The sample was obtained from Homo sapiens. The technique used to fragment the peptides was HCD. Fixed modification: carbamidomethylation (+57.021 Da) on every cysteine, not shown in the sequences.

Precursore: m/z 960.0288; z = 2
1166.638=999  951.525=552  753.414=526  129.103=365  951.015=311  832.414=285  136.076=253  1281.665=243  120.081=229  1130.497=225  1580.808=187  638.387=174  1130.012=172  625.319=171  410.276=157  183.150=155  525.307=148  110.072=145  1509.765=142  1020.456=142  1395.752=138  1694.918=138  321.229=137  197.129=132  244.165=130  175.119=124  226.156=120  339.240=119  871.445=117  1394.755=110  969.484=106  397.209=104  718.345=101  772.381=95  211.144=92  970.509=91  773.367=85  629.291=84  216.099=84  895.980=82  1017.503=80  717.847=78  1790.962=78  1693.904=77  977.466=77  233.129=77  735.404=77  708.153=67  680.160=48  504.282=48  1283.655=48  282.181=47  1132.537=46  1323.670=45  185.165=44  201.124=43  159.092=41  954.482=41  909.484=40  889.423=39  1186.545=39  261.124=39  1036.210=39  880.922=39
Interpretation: KPLADLDPVVVTFWYR
Posterior probability: 99%
Other contenders: n/a
PTMs: none
Elemental formula: C93H139N21O23
Share of listed intensity explained: 68%
Cleavages seen: 11 of 15
Observed mass: 1918.043 Da
Residues the ladder does not order: P8-V9, T12-Y15
Ion assignments:
imm. F: 120.081
imm. Y: 136.076
imm. W: 159.092
y1: 175.119
int. PL-CO: 183.150
int. PV: 197.129
int. VT: 201.124
int. PL: 211.144
b2: 226.156
int. PLA: 282.181
b3-H2O: 321.229
b3: 339.240
int. PLAD: 397.209
b4: 410.276
b5: 525.307
int. PLADLD: 625.319
b6: 638.387
b7-H2O: 735.404
b7: 753.414
y5: 772.381
y6: 871.445
y15^2: 895.980
precursor-H2O^2: 951.015
precursor-NH3^2: 951.525
y7: 970.509
y9: 1166.638
y10: 1281.665
y11: 1394.755
y11 13C: 1395.752
y12: 1509.765
y13: 1580.808
y14: 1693.904
y14 13C: 1694.918
y15: 1790.962